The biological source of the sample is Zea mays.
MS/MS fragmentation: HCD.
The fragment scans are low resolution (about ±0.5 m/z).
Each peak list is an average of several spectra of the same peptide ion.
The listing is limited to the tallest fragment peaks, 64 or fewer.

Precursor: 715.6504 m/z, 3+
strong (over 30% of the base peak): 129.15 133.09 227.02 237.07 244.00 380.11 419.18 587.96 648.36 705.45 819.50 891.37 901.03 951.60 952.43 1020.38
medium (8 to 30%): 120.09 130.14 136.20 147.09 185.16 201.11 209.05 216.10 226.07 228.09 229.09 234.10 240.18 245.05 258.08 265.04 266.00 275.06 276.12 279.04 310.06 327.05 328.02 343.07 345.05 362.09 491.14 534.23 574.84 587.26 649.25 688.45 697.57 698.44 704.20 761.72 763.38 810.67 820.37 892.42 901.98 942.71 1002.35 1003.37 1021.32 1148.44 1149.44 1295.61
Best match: DQTYDLNFKEENNDGSQK, probability 0.99
Modified residues: none; Elemental formula: C89H133N25O37; Backbone bonds with an ion: 14 of 17; From protein: Enolase 2 (ENO2, P42895); Location: 262-279; Organism: Zea mays; Residues whose order the peaks leave open: D1-Q2, E11-N13
Fragment matches: y1 = 147.09, y2 = 275.06, y3 = 362.09, y4 = 419.18, y5 = 534.23, y8 = 891.37, y9 = 1020.38, y10 = 1148.44, y10^2 = 574.84, y11 = 1295.61, y12^2 = 705.45, y13^2 = 761.72, y14^2 = 819.50, y15^2 = 901.03, y16^2 = 951.60, b2 = 244.00, b3 = 345.05, y1-H2O = 129.15, y2-NH3 = 258.08, y9-H2O = 1002.35, y9-NH3 = 1003.37, b2-H2O = 226.07, b2-NH3 = 227.02, b3-H2O = 327.05, b4-NH3 = 491.14, a2 = 216.10, y11^2 or y6 = 648.36, immonium F = 120.09, y9 13C = 1021.32, y10 13C = 1149.44